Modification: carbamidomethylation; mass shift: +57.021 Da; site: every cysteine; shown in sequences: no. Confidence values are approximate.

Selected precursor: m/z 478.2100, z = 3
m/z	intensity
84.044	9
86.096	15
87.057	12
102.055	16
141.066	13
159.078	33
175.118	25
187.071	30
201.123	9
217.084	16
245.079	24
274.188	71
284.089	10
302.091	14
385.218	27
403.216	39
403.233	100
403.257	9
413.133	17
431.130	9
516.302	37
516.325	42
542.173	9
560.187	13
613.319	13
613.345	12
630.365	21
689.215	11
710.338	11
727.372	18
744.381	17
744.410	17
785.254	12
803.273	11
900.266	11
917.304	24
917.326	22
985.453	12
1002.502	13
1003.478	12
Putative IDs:
  GEDEEENNLEVR [0.99]
Modified residues: none
Calculated mass: 1431.6114 Da
Precursor error: -2.2 ppm
Matched intensity: 69%
Backbone bonds with an ion: 9 of 11
Protein: Dolichyl-diphosphooligosaccharide--protein glycosyltransferase subunit 1 (RPN1, P04843)
Species: Homo sapiens
Measured neutral mass: 1431.608 Da
Residues the ladder does not order: G1-E2, D3-E4
Peaks accounted for: 84.044 E-H2O immonium, 86.096 L/I immonium, 87.057 N immonium, 102.055 E immonium, 159.078 a2, 175.118 y1, 187.071 b2, 217.084 ED-CO internal, 245.079 ED internal, 274.188 y2, 284.089 b3-H2O, 385.218 y3-H2O, 403.233 y3, 413.133 b4-H2O, 542.173 b5-H2O, 560.187 b5, 613.319 y5-NH3, 630.365 y5, 689.215 b6, 727.372 y6-NH3, 744.410 y6, 785.254 b7-H2O, 803.273 b7, 917.304 b8, 985.453 y8-NH3, 1002.502 y8

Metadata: Sampled organism(s): Homo sapiens. Experimental condition: strain: 201B7 induced pluripotent stem cell line (passage 32); material: cell lysate tryptic digest. Proteins were digested with trypsin. Note that the instrument was TripleTOF 5600.